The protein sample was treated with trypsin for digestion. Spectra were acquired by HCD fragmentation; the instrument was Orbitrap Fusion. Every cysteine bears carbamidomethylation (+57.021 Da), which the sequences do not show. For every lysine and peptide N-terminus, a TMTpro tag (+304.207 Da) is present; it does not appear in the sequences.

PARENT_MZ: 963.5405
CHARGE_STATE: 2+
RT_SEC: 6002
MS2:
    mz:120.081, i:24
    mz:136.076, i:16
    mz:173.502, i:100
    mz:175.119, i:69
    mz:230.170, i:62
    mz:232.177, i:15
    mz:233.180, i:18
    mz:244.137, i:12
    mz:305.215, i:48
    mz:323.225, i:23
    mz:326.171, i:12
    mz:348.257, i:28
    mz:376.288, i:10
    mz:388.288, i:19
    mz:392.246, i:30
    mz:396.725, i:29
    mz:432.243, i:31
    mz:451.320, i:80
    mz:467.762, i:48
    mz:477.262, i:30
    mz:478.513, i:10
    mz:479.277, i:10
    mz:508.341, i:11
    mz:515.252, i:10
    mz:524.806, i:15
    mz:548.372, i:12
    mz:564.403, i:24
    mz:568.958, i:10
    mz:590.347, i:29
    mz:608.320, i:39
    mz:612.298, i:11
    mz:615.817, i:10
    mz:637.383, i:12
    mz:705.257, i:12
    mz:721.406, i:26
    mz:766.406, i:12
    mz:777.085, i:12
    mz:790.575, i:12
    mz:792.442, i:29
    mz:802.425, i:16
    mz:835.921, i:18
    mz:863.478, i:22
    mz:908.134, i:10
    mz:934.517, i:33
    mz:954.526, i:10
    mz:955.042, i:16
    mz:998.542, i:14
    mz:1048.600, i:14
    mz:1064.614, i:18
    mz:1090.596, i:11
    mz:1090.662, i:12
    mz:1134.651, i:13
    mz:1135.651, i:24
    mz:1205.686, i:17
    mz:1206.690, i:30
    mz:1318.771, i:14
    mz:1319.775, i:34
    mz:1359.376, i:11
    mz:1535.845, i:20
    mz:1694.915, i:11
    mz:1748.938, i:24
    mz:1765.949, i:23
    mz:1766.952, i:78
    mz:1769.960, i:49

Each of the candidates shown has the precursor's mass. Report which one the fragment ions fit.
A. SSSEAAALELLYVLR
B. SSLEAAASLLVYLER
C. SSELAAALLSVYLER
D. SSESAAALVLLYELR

The answer is SSELAAALLSVYLER, option C.

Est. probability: 0.90
Ions assigned:
- imm. Y, 136.076
- y1+, 175.119
- cleaved tag, 305.215
- b1+, 392.246
- b2+, 479.277
- b3+, 608.320
- b4+, 721.406
- y6+, 766.406
- b5+, 792.442
- b6+, 863.478
- b7+, 934.517
- y10+, 1134.651
- y11+, 1205.686
- y12+, 1318.771